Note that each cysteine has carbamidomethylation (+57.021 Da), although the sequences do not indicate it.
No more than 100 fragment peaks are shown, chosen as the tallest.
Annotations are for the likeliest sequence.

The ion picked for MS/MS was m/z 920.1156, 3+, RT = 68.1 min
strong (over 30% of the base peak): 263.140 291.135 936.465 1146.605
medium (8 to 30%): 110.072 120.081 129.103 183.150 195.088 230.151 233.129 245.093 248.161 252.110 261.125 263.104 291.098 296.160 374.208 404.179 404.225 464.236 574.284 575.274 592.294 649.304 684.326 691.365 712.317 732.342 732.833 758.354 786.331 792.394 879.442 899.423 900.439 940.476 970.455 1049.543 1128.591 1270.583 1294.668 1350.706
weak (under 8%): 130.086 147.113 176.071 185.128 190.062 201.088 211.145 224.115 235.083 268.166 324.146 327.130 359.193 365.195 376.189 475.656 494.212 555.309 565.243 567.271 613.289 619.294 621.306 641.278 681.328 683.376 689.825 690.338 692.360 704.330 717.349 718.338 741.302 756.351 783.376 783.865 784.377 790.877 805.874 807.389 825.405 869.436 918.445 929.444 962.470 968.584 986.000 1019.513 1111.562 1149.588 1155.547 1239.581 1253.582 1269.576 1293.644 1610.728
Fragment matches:
Imm-H	110.072
Imm-F	120.081
y(1)-H2O	129.103
y(1)-NH3	130.086
y(1)	147.113
y(2)-H2O	230.151
y(2)	248.161
internal PLG	268.166
y(3)-H2O	359.193
internal NHL	365.195
y(4)	464.236
y(5)-H2O	574.284
y(5)-NH3	575.274
y(5)	592.294
y(6)	691.365
y(7)	792.394
y(8)	879.442
y(9)-H2O	918.445
y(18)(2+)	929.444
y(9)	936.465
y(19)(2+)	986.000
y(10)	1049.543
y(21)(2+)	1111.562
y(11)-H2O	1128.591
y(11)	1146.605
b(11)-H2O	1253.582
y(12)	1293.644
y(13)	1350.706
Matches:
1) [Acetyl]-SYLMNHLAGQNHGFPLGSTVQSETK (confident)
PTMs: acetylation on the N-terminus; Monoisotopic mass: 2757.3181 Da; Backbone bonds with an ion: 15 of 24; Protein's organism: Homo sapiens; Measured neutral mass: 2757.325 Da

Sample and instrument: Derived from Homo sapiens. enzyme=trypsin. Fragment ions were generated by HCD.